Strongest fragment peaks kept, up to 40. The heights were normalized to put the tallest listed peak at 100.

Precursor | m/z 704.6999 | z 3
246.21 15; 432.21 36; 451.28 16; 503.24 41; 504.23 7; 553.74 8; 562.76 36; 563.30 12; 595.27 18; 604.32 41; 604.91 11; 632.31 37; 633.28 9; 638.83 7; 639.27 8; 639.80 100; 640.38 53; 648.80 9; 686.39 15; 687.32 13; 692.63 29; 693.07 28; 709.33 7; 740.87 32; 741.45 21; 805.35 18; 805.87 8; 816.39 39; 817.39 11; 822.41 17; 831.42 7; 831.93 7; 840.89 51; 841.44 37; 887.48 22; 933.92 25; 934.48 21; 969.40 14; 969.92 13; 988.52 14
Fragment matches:
639.80 → b(10)-H2O^2+
840.89 → b(14)^2+
503.24 → y(4)
604.32 → b(9)-H2O^2+
816.39 → y(7)
632.31 → y(5)
432.21 → y(3)
562.76 → b(8)^2+
740.87 → b(12)^2+
933.92 → b(15)^2+
887.48 → y(8)
805.35 → b(13)^2+
822.41 → b(5)
686.39 → y(6)-NH3
246.21 → y(2)
988.52 → y(9)
969.40 → b(16)^2+
817.39 → y(7) M+1
633.28 → y(5) M+1
648.80 → b(10)^2+
553.74 → b(8)-H2O^2+
709.33 → b(4)
831.93 → b(14)-H2O^2+
504.23 → y(4) M+1
Rank 1: (+304.21)-AVCMLSNTTAIAEAWAR, probability 0.99
Calculated mass: 2111.0828 Da
Precursor neutral mass: 2111.078 Da

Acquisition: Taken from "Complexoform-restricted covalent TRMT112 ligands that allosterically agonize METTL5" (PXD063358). Biological source: Homo sapiens. Ramos cells treated with competitors (50 µM, 3 h) then alkyne probes (10 µM, 1 h); lysate click-conjugated to biotin-azide, streptavidin-enriched, on-bead trypsin digest, TMT labelled, fractionated; C18 nanoLC, Orbitrap MS3-based TMT quantification. The sample: strain: Ramos; material: cells; extract: streptavidin enrichment of probe-labelled proteins (protein-directed ABPP); method: TMT multiplex, MS3, Orbitrap; multiplexed conditions: DMSO or competitors FWG-1A, FWG-1B, FWG-2A, FWG-2B (50 µM, 3 h) followed by alkyne probes FWG-3A, FWG-3B, FWG-4A, FWG-4B (10 µM, 1 h); fraction: 10. The enzyme used for digestion was trypsin. How were the ions fragmented? By CID. Fragment masses are of low resolution, good to about 0.5 m/z.